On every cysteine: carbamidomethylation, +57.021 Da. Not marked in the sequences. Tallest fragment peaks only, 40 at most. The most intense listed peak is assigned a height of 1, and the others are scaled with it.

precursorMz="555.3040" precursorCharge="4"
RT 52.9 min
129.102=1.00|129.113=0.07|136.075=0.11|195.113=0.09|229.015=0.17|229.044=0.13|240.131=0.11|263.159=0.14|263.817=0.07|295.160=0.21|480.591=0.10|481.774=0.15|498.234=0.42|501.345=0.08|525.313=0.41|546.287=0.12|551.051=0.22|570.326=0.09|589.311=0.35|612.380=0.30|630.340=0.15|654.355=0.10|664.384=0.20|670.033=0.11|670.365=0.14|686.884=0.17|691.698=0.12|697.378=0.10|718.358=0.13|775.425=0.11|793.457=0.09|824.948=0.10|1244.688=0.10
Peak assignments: y5 at 589.311, y5(2+) at 295.160, y6 at 718.358, y14(2+) at 824.948, y18(3+) at 697.378, b5 at 570.326, b11(2+) at 630.340, b12(2+) at 686.884, y5-64 at 525.313, y5-64(2+) at 263.159, y6-64 at 654.355, b2-17 at 240.131, p-17(4+) at 551.051, Imm-R at 129.113, Imm-Y at 136.075
Top candidate: KQEALVARYEALKEPM[Oxidation]VAR, 90%
Mods: oxidation on M16; Elemental formula: C97H164N28O29S; Calculated monoisotopic mass: 2217.1940 Da; Backbone bonds with an ion: 6 of 18; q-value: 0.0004; Protein match: Spectrin alpha chain, non-erythrocytic 1 (SPTAN1, Q13813); Protein positions: 758-776; Stretches of unproven order: Q2-L5, V6-A11, P15-R19

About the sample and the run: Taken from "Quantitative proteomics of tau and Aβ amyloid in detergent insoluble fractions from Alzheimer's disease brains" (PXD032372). Origin (species): Homo sapiens. Sample details: material: frontal cortex; clinical group: Alzheimer's disease. Digestion protease: Lys-N. Fragment spectra were generated by HCD and measured on Orbitrap Eclipse.